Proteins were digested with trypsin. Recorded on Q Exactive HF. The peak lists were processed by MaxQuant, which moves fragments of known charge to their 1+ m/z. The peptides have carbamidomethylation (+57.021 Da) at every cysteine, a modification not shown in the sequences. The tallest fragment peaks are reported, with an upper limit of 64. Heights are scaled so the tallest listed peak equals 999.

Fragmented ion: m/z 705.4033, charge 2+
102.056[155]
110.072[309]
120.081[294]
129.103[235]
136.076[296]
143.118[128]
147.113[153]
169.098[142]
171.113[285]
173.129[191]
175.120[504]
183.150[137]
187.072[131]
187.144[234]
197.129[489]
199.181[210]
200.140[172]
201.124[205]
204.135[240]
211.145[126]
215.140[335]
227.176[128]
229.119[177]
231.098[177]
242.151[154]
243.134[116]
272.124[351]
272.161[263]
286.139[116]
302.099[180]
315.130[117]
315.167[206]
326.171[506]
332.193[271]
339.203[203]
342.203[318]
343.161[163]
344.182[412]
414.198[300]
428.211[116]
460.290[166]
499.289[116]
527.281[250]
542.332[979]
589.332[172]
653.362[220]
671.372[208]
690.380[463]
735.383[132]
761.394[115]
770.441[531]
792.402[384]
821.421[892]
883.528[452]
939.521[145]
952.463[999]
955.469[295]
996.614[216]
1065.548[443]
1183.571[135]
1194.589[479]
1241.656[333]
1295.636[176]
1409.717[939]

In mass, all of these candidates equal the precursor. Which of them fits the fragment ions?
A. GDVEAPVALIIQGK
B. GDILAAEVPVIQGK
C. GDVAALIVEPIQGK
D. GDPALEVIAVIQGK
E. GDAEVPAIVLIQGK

C, sequence GDVAALIVEPIQGK. The b and y ion matches total 4 for A, 4 for B, 12 for C, 3 for D and 3 for E.

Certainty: 0.99
Annotation:
147.113 → y1
204.135 → y2
332.193 → y3
542.332 → y5
671.372 → y6
770.441 → y7
883.528 → y8
996.614 → y9
272.124 → b3
343.161 → b4
414.198 → b5
527.281 → b6
129.103 → y1-H2O
315.167 → y3-NH3
653.362 → y6-H2O
499.289 → a6
242.151 → VAA internal
286.139 → DVA internal
326.171 → VEP internal
339.203 → PIQ internal
342.203 → IVE internal
102.056 → Imm-E